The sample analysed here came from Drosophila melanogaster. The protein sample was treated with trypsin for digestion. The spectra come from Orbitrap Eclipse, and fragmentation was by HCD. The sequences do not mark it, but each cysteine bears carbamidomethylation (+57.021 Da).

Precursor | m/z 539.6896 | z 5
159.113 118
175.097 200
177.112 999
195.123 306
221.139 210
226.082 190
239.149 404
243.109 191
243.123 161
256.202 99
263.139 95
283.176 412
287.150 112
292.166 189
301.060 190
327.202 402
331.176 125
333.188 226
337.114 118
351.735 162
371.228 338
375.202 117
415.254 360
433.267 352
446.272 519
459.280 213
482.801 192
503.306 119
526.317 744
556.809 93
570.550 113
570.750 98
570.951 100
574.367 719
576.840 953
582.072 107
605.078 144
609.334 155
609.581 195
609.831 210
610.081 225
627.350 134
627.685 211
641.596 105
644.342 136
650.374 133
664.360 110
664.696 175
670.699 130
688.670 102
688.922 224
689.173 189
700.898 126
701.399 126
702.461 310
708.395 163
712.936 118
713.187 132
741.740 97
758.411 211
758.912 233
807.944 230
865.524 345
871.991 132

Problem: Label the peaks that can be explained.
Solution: 333.188 [y3 +TGR]; 446.272 [y4 +L]; 574.367 [y5 +K]; 702.461 [y6 +K]; 351.735 [y6++]; 865.524 [y7 +Y]; 433.267 [y7++]; 482.801 [y8++ +V]; 526.317 [y9++ +S]; 576.840 [y10++ +T]; 650.374 [y11++ +F]; 700.898 [y12++ +T]; 758.411 [y13++ +D]; 807.944 [y14++ +V]; 871.991 [y15++ +K]; 627.350 [y16+++ +H]; 741.740 [y19+++ +TIE]; 243.109 [b2 +NQ]; 226.082 [b2-NH3]; 263.139 [internal VY]; 292.166 [internal YK]; 627.685 [y16+++ M+1]; 701.399 [y12++ M+1]; 758.912 [y13++ M+1]

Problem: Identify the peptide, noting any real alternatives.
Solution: NQQTTIEHKVDTFTSVYKKLTGR
ID confidence: secure
Not ruled out: none found

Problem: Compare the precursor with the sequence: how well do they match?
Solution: The m/z calculates to 539.6900, so the error is -0.8 ppm.

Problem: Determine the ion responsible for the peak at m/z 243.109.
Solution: m/z 243.109 = b2; the first 2 residues (NQ), charge 1+.